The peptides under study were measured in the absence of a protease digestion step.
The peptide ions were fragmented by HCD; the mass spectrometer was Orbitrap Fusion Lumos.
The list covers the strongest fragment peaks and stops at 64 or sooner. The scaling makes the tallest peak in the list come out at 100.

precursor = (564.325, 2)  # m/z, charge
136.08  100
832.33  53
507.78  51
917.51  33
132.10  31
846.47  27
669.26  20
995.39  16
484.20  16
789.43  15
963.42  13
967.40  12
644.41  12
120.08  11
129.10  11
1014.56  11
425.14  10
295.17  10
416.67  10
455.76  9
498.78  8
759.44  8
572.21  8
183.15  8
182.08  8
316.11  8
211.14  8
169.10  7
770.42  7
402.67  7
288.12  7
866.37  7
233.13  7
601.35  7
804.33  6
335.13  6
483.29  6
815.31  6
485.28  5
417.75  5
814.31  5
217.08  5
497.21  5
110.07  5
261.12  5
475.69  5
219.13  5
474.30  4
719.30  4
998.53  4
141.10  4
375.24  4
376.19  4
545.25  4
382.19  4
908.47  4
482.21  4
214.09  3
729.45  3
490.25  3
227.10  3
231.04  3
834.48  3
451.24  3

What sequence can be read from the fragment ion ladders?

Precursor neutral mass is 1126.635 Da (m/z 564.325, charge state 2+).

y series, read from the C-terminus, starting from water plus a proton (19.018):
y1 132.10: +113.08 = L/I
y3 375.24: +243.14 = perhaps D + K, or R + S (order unknown)
y4 474.30: +99.06 = V
y6 644.41: +170.11 = perhaps A + V, or G + L/I (order unknown)
y7 759.44: +115.03 = D
y8 846.47: +87.03 = S
y9 917.51: +71.04 = A
y10 1014.56: +97.05 = P
Final y -> MH+: 113.08 = L/I

Reading, N- to C-terminus: LPASD{170.11}V{243.14}L (unresolved stretches are given as masses). Leu and Ile weigh the same, so both are written L.

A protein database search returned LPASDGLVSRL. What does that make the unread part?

GL accounts for the 170.11 gap (calc. 170.106).
SR accounts for the 243.14 gap (calc. 243.133).
The peptide's calculated mass is 1126.635 Da.

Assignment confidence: confident
Fragment ions: 132.10 = y1+, 183.15 = a2+, 211.14 = b2+, 375.24 = y3+, 474.30 = y4+, 498.78 = b10++, 507.78 = y10++, 644.41 = y6+, 759.44 = y7+, 846.47 = y8+, 917.51 = y9+, 1014.56 = y10+
Further peaks fit a co-eluting peptide: YPFHDGDYL (2+), giving 261.12 = b2+, 295.17 = y2+, 545.25 = b4+, 719.30 = y6+, 832.33 = b7+, 866.37 = y7+, 963.42 = y8+, 995.39 = b8+